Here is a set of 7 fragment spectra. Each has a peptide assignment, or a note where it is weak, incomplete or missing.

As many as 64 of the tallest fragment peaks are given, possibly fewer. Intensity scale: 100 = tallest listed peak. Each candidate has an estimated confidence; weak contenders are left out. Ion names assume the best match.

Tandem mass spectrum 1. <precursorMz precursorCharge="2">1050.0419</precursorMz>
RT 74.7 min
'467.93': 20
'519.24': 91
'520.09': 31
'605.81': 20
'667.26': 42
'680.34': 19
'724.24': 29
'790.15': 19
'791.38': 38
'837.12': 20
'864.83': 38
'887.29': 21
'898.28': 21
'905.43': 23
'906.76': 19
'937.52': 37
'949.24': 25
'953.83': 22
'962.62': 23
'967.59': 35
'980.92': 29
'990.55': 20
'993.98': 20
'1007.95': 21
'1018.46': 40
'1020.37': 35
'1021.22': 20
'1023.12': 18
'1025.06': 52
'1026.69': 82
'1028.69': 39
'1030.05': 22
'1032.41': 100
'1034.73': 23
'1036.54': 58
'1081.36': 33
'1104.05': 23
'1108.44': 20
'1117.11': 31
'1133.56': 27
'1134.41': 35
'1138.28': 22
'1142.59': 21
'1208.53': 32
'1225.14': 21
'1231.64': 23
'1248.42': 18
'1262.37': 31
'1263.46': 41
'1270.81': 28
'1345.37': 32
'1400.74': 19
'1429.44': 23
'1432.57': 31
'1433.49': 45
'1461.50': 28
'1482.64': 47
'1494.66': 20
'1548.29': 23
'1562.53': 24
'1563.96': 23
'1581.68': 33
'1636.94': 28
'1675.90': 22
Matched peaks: 519.24: y5, 790.15: y8 +GDV, 905.43: y9 +N[+0.9840], 1020.37: y10 +D, 1133.56: y11 +I, 1262.37: y12 +E, 1432.57: y14 +GI, 667.26: b6, 724.24: b7 +G, 887.29: y9-H2O, 520.09: y5+i, 1021.22: y10+i
Sequences that fit:
- LPTLLEGIEIDN[+0.9840]GDVPSTSK, 75%
Precursor neutral mass: 2098.069 Da

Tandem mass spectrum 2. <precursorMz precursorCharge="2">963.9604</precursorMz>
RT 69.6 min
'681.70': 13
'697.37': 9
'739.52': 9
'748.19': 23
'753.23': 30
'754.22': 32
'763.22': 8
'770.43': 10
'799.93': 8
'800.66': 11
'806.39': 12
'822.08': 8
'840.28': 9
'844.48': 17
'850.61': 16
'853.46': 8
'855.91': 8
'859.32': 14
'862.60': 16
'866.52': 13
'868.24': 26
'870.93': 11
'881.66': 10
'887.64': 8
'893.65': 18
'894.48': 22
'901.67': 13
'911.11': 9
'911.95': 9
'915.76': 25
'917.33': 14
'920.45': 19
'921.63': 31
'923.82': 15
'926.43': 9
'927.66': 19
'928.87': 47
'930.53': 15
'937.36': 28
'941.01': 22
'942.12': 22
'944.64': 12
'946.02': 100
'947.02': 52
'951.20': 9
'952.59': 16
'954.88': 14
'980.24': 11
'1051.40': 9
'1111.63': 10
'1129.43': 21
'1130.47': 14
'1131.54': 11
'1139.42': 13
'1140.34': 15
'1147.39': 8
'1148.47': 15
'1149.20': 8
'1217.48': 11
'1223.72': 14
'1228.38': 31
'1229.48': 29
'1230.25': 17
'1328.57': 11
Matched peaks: 753.23: y7, 980.24: y9 +NL, 1129.43: y10 +C[+45.9877], 1228.38: y11 +V, 1130.47: y10+i, 1229.48: y11+i
Sequences that fit:
- LGVNNTVVC[+45.9877]NLGGEEFSK at M+1, 45%
Precursor neutral mass: 1925.906 Da (M+1 peak)

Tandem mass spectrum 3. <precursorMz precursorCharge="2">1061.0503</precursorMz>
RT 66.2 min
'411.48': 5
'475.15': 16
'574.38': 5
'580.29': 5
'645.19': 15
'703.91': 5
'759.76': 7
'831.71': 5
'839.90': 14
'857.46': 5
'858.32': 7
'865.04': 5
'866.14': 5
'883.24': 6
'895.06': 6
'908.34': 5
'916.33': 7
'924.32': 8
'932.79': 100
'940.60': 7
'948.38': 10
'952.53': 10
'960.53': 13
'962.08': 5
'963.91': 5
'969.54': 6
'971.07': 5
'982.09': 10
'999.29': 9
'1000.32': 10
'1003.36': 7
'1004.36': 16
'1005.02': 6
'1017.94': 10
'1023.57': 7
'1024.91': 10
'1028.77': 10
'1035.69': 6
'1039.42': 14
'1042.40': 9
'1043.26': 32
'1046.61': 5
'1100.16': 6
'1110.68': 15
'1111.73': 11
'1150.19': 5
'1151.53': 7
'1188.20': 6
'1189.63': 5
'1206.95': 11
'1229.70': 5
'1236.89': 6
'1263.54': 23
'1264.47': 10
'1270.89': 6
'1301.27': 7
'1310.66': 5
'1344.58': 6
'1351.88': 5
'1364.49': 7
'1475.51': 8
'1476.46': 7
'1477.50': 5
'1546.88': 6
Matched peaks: 475.15: y4, 574.38: y5 +V, 645.19: y6 +A, 916.33: y9 +SAI, 1003.36: y10 +S, 1263.54: y12 +LM[+15.9949], 960.53: y20^2, 857.46: b10, 1475.51: b16, 952.53: b11-H2O, 1344.58: b15-H2O, 1264.47: y12+i, 1476.46: b16+i
Sequences that fit:
- TVAGAGASEILM[+15.9949]SSAIAVEAQK at M+1, 90%
Molecular formula: C89H154N24O33S
Share of listed intensity explained: 21%
Precursor neutral mass: 2120.086 Da (M+1 peak)

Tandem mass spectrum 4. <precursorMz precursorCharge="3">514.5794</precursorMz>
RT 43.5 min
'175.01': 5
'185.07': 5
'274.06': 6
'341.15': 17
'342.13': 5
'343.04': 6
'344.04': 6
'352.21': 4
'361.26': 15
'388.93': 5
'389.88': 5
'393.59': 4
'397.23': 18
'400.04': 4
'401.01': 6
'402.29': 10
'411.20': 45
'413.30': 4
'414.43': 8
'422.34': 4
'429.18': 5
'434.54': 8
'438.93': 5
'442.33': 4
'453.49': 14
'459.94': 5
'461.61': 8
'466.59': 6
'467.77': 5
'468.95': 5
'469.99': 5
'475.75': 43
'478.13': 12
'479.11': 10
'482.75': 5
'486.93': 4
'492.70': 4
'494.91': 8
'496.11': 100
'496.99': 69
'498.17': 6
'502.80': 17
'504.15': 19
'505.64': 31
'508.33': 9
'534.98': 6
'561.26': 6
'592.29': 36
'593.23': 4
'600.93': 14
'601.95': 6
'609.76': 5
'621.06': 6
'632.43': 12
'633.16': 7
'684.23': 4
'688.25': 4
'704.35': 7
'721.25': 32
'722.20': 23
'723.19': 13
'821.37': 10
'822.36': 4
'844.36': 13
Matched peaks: 175.01: y1 +R, 274.06: y2 +V, 592.29: y5 +GNF, 721.25: y6 +E, 361.26: y6^2, 821.37: b7, 475.75: b8^2 +E, 504.15: b9^2 +G, 561.26: b10^2 +N, 684.23: b12^2 +FV, 411.20: b7^2 or y7^2, 593.23: y5+i, 822.36: b7+i
Sequences that fit:
- KN[+0.9840]GEEYVEGNFVR, 85%
Molecular formula: C67H100N18O24
Mass error: +0.4 ppm
Share of listed intensity explained: 28%
Precursor neutral mass: 1540.716 Da

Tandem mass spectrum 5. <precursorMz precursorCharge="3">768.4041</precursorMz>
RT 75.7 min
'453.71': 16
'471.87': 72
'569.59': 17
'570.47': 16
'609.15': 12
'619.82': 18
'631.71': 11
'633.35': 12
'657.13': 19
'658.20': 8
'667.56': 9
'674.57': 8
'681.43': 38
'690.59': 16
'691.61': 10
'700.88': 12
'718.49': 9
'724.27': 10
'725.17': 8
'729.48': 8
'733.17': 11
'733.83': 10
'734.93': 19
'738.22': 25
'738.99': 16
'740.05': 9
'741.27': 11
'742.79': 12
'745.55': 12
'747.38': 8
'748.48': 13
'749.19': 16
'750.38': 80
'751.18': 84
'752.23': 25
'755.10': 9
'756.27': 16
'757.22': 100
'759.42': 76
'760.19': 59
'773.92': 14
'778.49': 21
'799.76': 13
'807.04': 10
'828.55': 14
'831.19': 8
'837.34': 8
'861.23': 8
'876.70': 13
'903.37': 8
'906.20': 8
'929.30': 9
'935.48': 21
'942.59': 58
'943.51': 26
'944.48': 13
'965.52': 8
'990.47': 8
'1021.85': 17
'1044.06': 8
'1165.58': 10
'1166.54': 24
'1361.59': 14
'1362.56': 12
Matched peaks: 942.59: y9, 471.87: y9^2, 690.59: y14^2, 733.83: y15^2 +S, 724.27: b6, 837.34: b7 +L, 1165.58: b11, 631.71: b12^2 +P, 1361.59: b13 +V, 681.43: b13^2, 1021.85: b20^2, 943.51: y9+i, 1362.56: b13+i
Sequences that fit:
- YLFN[+0.9840]GQLSAGLPVPSTPQGISR, 75%
- YLFNGQ[+0.9840]LSAGLPVPSTPQGISR, 10%
Precursor neutral mass: 2302.190 Da

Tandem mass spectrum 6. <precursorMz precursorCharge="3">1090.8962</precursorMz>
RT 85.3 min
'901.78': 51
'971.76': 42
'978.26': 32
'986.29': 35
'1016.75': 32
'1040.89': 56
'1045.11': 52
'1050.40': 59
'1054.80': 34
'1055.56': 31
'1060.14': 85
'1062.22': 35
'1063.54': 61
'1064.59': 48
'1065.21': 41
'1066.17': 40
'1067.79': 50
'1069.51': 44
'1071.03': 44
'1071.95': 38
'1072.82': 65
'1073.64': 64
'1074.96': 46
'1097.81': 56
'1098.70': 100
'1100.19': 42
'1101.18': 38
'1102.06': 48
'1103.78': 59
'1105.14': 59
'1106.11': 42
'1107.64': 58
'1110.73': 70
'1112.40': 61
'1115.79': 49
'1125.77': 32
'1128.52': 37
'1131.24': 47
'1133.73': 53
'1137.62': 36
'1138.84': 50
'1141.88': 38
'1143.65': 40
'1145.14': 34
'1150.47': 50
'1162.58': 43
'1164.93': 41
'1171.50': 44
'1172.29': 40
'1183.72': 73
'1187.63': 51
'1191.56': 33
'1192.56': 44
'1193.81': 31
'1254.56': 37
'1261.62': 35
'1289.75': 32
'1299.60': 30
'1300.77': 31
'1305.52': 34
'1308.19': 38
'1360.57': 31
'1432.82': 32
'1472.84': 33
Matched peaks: no assignments
Sequences that fit: unassigned
Precursor neutral mass: 3269.667 Da

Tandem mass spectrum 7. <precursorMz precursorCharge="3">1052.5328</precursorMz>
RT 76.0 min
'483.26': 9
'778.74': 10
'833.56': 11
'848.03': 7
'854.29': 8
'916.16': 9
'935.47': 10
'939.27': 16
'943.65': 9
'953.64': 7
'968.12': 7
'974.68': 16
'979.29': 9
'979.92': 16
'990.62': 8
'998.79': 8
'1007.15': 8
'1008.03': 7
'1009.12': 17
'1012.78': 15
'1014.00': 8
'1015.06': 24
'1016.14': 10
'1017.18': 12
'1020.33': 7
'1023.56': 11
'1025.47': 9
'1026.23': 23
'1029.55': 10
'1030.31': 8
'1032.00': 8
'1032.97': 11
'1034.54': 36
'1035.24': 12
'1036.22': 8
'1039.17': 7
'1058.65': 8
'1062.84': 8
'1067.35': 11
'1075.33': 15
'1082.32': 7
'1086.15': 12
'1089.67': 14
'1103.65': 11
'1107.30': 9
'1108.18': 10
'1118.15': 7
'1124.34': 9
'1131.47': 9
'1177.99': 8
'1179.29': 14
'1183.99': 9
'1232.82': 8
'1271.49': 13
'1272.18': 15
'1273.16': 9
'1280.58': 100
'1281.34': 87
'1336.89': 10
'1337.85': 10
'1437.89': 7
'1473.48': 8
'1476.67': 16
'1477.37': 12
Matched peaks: 833.56: y14^2, 968.12: y17^2 +VGI, 1075.33: y19^2 +DV, 1103.65: y20^2 +G, 1280.58: y23^2 +PQE, 854.29: y23^3, 1437.89: y26^2 +NSL, 1473.48: y27^2 +A, 1015.06: y28^3 +P, 483.26: b5, 935.47: b18^2, 1118.15: b21^2 +HVE, 1476.67: b27^2, 990.62: b10-NH3
Sequences that fit:
- LPANSLPQEGDVVGITYDHVELNVYLN[+0.9840]GK, 70%
- LPANSLPQEGDVVGITYDHVELN[+0.9840]VYLNGK, 5%
Precursor neutral mass: 3154.577 Da

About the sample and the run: The study covers Caenorhabditis elegans and Homo sapiens. Sample details: material: whole worms; genotype: HA::PAQR-2 (endogenous tag); extract: anti-HA immunoprecipitate; method: Orbitrap Fusion, CID ion trap. Digestion was done with trypsin. Frag. method: CID. Fragment tolerance: 0.5 m/z.